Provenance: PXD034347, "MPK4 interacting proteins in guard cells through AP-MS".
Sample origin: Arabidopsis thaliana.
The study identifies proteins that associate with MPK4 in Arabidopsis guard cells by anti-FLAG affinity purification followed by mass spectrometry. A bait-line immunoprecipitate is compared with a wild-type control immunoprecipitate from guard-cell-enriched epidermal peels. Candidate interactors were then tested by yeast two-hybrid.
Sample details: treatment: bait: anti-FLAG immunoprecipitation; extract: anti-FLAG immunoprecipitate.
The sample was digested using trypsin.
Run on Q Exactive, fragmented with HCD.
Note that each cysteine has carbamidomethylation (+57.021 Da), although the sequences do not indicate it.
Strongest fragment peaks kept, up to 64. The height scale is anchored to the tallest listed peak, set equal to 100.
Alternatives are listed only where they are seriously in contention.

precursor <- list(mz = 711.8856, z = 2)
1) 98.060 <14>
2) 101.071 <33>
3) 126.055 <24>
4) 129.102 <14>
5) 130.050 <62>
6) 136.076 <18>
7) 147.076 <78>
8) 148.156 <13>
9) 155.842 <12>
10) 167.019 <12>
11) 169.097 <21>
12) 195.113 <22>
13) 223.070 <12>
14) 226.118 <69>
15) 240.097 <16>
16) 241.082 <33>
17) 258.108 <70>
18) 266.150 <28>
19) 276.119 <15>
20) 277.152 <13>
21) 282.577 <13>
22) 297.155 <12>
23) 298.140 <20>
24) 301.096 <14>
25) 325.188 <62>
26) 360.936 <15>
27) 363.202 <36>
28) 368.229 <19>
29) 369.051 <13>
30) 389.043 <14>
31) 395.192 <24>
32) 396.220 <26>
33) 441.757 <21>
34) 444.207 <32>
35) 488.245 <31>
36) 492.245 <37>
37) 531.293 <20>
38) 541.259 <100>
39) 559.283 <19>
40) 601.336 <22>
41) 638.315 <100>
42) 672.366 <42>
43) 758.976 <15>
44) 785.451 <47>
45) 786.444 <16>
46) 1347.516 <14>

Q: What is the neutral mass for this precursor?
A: Result 1421.757 Da; calc: (m/z − 1.00728) × 2.

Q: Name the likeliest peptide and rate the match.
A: APQVYILPPPAEQ
Confidence: 0.99

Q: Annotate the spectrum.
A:
101.071	imm. Q
130.050	y1-NH3
136.076	imm. Y
147.076	y1
169.097	b2
195.113	int. PP
226.118	int. PQ
258.108	y2-H2O
266.150	int. PPA
276.119	y2
277.152	int. YI
297.155	b3
298.140	int. PAE
325.188	int. PQV
363.202	int. PPPA
368.229	a4
395.192	int. PPAE
396.220	b4
444.207	y4
488.245	int. PQVY
492.245	int. PPPAE
531.293	a5
541.259	y5
559.283	b5
601.336	int. PQVYI
638.315	y6
672.366	b6
785.451	b7

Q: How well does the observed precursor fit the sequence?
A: The m/z should be 711.8850 in theory, so the error is +0.8 ppm.

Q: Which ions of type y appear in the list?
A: y1, y2, y4, y5 and y6.